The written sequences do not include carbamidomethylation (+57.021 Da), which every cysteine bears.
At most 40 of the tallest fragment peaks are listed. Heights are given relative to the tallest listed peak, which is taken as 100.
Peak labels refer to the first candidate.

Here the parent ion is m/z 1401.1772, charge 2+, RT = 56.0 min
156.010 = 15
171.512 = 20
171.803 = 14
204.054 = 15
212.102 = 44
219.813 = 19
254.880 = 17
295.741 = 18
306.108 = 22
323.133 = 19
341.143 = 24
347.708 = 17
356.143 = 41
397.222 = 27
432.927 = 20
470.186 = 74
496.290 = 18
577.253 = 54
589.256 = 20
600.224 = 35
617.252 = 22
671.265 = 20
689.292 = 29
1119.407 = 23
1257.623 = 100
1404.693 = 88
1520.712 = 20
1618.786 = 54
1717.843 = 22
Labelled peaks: 577.253 is y_5 | 1257.623 is y_11 | 1404.693 is y_12 | 1618.786 is y_14 | 1717.843 is y_15 | 212.102 is b_2 | 341.143 is b_3 | 470.186 is b_4 | 617.252 is b_5 | 323.133 is b_3-H2O | 600.224 is b_5-NH3 | 671.265 is b_6-NH3 | 589.256 is a_5 | 356.143 is PEE internal | 397.222 is PLW internal | 496.290 is PLWV internal
Candidate peptides:
- NPEEFAPLWVVDFPLLELDEESGR - 90%
Modified residues: none
Share of listed intensity explained: 73%
Backbone bonds with an ion: 9 of 23
Protein match: Aspartate--tRNA ligase (aspS, A5FKJ2)
Observed mass: 2800.340 Da
Residues the ladder does not order: N1-P2, A6-W9, V11-D12, P14-D19, E20-R24

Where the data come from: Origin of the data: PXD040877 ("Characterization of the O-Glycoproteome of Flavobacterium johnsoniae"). The analysed material came from Flavobacterium johnsoniae UW101. Conditions of this sample: strain: UW101; material: soluble fraction; extract: SDS-PAGE gel bands, trypsin digest. enzyme=trypsin. Data acquired on Orbitrap Fusion Lumos.